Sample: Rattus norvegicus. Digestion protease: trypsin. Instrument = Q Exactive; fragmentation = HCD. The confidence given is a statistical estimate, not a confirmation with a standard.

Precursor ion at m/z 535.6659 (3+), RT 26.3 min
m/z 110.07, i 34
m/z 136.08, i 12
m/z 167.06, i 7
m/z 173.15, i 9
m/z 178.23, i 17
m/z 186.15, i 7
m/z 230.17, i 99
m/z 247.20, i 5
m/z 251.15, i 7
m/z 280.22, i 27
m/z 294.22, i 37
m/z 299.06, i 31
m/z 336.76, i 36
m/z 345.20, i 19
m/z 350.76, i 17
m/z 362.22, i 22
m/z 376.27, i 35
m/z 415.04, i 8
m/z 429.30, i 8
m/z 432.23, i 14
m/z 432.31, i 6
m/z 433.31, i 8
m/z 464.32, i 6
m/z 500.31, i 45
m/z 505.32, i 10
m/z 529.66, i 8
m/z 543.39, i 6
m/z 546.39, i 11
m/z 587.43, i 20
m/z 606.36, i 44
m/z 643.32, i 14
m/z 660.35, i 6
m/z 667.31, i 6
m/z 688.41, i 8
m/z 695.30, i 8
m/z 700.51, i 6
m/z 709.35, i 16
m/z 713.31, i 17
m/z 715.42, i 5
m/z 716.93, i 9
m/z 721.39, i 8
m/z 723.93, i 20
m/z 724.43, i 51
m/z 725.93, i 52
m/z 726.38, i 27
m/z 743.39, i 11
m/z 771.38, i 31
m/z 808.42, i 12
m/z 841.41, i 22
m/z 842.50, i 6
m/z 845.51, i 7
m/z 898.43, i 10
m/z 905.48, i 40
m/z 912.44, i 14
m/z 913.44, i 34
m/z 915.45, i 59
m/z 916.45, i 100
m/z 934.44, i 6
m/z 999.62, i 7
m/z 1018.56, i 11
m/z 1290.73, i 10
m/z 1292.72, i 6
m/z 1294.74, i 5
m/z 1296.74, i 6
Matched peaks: 376.27 y1, 505.32 y2, 606.36 y3, 721.39 y4, 808.42 y5, 905.48 y6, 1018.56 y7, 587.43 b1, 294.22 b1++, 700.51 b2, 350.76 b2++, 999.62 b5, 500.31 b5++, 529.66 prec-H2O+++, 230.17 whole tag
Match: (+229.16)-K(+229.16)LPSDTEK(+229.16)
Confidence in the match: 99%
PTMs: a TMT 6/10/11-plex tag on the N-terminus, a TMT 6/10/11-plex tag on K1 and a TMT 6/10/11-plex tag on K8
Calculated mass: 1603.9754 Da
Precursor error: +0.3 ppm
Cleavages seen: 7 of 7
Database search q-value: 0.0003
Measured neutral mass: 1603.976 Da
Residues whose order the peaks leave open: none